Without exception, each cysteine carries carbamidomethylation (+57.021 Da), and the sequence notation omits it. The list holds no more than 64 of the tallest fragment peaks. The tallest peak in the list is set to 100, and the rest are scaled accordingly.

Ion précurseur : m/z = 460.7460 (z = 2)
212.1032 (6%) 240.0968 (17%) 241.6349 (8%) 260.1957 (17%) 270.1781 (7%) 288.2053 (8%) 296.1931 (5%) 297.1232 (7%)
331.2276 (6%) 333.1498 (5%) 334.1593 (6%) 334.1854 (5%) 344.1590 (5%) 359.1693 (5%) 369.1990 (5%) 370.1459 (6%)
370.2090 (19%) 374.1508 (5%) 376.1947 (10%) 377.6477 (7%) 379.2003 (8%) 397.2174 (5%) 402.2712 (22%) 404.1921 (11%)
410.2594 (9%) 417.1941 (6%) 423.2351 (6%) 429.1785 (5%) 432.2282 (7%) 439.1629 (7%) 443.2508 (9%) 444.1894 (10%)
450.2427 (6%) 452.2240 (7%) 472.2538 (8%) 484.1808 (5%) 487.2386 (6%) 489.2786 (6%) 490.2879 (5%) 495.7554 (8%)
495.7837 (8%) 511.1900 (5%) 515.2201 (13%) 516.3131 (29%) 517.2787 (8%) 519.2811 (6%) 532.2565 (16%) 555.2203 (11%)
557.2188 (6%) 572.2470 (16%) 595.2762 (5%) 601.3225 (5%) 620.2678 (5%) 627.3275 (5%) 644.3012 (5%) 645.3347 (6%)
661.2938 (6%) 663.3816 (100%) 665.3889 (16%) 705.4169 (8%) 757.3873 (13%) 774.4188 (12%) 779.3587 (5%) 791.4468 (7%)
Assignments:
mz,ion
260.1957,y(2) +IK
402.2712,y(4) +AA
516.3131,y(5) +N
663.3816,y(6) +F
791.4468,y(7) +Q
661.2938,b(6)
774.4188,y(7)-17
240.0968,b(2)-18
572.2470,b(5)-18
370.2090,int. NAAI
404.1921,int. FNAA
Proposed peptides:
1. EQFNAAIK [0.99]
Chemical formula: C41H65N11O13
Calculated monoisotopic mass: 919.4763 Da
Cleavages seen: 5 of 7
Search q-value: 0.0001

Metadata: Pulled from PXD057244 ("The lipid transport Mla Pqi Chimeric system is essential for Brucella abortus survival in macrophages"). The sample under study is from Brucella abortus. The sample: material: cell lysate; extract: Strep-tag affinity pull-down of MpcA (MagStrep XT beads). The digestion used trypsin. The peptides were measured on timsTOF Pro.